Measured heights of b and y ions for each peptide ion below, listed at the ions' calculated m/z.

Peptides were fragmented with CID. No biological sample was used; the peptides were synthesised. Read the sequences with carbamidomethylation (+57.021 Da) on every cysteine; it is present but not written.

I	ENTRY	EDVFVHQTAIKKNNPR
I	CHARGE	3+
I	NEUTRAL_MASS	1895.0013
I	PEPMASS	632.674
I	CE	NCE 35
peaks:
• pic 245.077 intensité 6.98 b2
• pic 272.172 intensité 2.33 y2
• pic 314.680 intensité 9.31 y5(2+)
• pic 344.145 intensité 6.98 b3
• pic 378.727 intensité 6.98 y6(2+)
• pic 386.215 intensité 2.33 y3
• pic 435.269 intensité 5.81 y7(2+)
• pic 470.788 intensité 4.65 y8(2+)
• pic 491.214 intensité 5.81 b4
• pic 500.258 intensité 20.94 y4
• pic 521.312 intensité 9.31 y9(2+)
• pic 585.341 intensité 20.94 y10(2+)
• pic 590.282 intensité 18.61 b5
• pic 628.353 intensité 10.47 y5
• pic 653.871 intensité 94.21 y11(2+)
• pic 698.883 intensité 2.33 b12(2+)
• pic 703.405 intensité 87.22 y12(2+)
• pic 727.341 intensité 3.49 b6
• pic 756.448 intensité 10.47 y6
• pic 776.939 intensité 100.00 y13(2+)
• pic 812.926 intensité 2.33 b14(2+)
• pic 826.473 intensité 22.09 y14(2+)
• pic 855.400 intensité 2.33 b7
• pic 861.452 intensité 2.33 b15(2+)
• pic 869.532 intensité 3.49 y7
• pic 883.987 intensité 3.49 y15(2+)
• pic 940.569 intensité 1.16 y8
• pic 1027.484 intensité 2.33 b9
• pic 1041.616 intensité 3.49 y9
• pic 1140.568 intensité 4.65 b10
//

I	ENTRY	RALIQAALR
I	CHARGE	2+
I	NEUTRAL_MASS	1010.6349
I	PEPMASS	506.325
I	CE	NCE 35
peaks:
• pic 175.119 intensité 55.18 y1
• pic 228.146 intensité 10.35 b2
• pic 288.203 intensité 17.24 y2
• pic 291.690 intensité 10.35 b5(2+)
• pic 327.208 intensité 24.13 b6(2+)
• pic 341.230 intensité 10.35 b3
• pic 359.240 intensité 6.90 y3
• pic 362.727 intensité 13.79 b7(2+)
• pic 392.756 intensité 31.03 y7(2+)
• pic 419.269 intensité 13.79 b8(2+)
• pic 428.274 intensité 41.38 y8(2+)
• pic 430.277 intensité 17.24 y4
• pic 454.314 intensité 24.13 b4
• pic 558.336 intensité 17.24 y5
• pic 582.372 intensité 27.59 b5
• pic 653.409 intensité 37.94 b6
• pic 671.420 intensité 31.03 y6
• pic 724.446 intensité 86.23 b7
• pic 784.504 intensité 41.38 y7
• pic 837.531 intensité 100.00 b8
• pic 855.541 intensité 75.88 y8
//

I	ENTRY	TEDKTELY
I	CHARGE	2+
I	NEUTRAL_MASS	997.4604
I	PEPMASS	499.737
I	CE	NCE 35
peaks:
• pic 182.081 intensité 43.99 y1
• pic 231.098 intensité 34.01 b2
• pic 295.165 intensité 14.00 y2
• pic 346.124 intensité 5.00 b3
• pic 409.201 intensité 18.99 b7(2+)
• pic 449.214 intensité 2.00 y7(2+)
• pic 474.219 intensité 3.00 b4
• pic 525.255 intensité 2.00 y4
• pic 575.267 intensité 2.00 b5
• pic 653.350 intensité 6.00 y5
• pic 704.310 intensité 20.00 b6
• pic 768.377 intensité 100.00 y6
• pic 817.394 intensité 99.02 b7
• pic 897.420 intensité 3.00 y7
//

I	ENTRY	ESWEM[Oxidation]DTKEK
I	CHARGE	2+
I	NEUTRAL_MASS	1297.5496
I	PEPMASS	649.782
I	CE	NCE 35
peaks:
• pic 276.155 intensité 13.33 y2
• pic 384.184 intensité 4.44 y6(2+)
• pic 403.161 intensité 4.44 b3
• pic 404.250 intensité 13.33 y3
• pic 448.705 intensité 4.44 y7(2+)
• pic 505.298 intensité 60.01 y4
• pic 532.204 intensité 13.33 b4
• pic 541.745 intensité 100.00 y8(2+)
• pic 576.729 intensité 8.89 b9(2+)
• pic 585.261 intensité 73.34 y9(2+)
• pic 620.325 intensité 37.77 y5
• pic 679.239 intensité 4.44 b5
• pic 767.360 intensité 60.01 y6
• pic 794.266 intensité 13.33 b6
• pic 895.314 intensité 6.67 b7
• pic 896.403 intensité 51.12 y7
• pic 1023.409 intensité 11.11 b8
• pic 1082.482 intensité 15.55 y8
• pic 1152.451 intensité 26.66 b9
//